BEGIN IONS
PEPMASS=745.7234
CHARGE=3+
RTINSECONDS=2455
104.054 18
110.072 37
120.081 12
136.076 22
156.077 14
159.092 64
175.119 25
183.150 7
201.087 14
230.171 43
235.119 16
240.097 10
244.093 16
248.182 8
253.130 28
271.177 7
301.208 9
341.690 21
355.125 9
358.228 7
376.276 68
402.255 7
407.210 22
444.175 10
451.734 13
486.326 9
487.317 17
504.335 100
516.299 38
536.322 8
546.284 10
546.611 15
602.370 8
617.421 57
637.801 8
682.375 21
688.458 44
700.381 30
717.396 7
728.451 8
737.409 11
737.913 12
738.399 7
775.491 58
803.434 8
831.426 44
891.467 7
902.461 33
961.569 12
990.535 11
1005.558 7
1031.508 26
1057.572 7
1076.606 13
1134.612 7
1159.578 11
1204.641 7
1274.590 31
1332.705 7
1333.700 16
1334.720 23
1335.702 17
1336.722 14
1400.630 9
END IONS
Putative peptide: [TMT6plex]-ATNPSMAEQDWSAIQK[TMT6plex] 99%
Molecular formula: C91[13C]8H157N23[15N]2O31S
Calculated mass: 2234.1407 Da
Mass error: +3.4 ppm
Matched intensity: 62%
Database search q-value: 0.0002
Observed mass: 2234.148 Da
Fragment ions:
  376.276 y1
  504.335 y2
  617.421 y3
  688.458 y4
  775.491 y5
  961.569 y6
  1076.606 y7
  1333.700 y9
  301.208 b1
  402.255 b2
  516.299 b3
  700.381 b5
  831.426 b6
  902.461 b7
  1031.508 b8
  1274.590 b10
  486.326 y2-H2O
  682.375 b5-H2O
  803.434 a6
  201.087 internal-AE
  244.093 internal-QD
  444.175 internal-AEQD
  104.054 immonium M
  159.092 immonium W
  230.171 whole tag
Looks chimeric with: [TMT6plex]-QEVLQETFIR [z=2] - y1 175.119, y4 536.322, b7 1057.572, y9 1134.612, b8 1204.641

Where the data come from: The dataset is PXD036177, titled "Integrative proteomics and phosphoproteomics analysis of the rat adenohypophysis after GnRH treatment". The sample was prepared from Rattus norvegicus. The study asks how gonadotropin-releasing hormone (GnRH) stimulation changes protein abundance and protein phosphorylation in the rat adenohypophysis, in relation to FSH synthesis and secretion. Male rats received a GnRH analog (gonadorelin) or served as negative controls, three pooled replicates per group. Samples were TMT-labelled, combined, fractionated by high-pH HPLC and analysed for the proteome and an IMAC-enriched phosphoproteome. Sample conditions: material: adenohypophysis; multiplexed conditions: negative control and GnRH (gonadorelin) treated. The protease here was trypsin. Acquisition details: instrument Q Exactive HF, fragmentation HCD.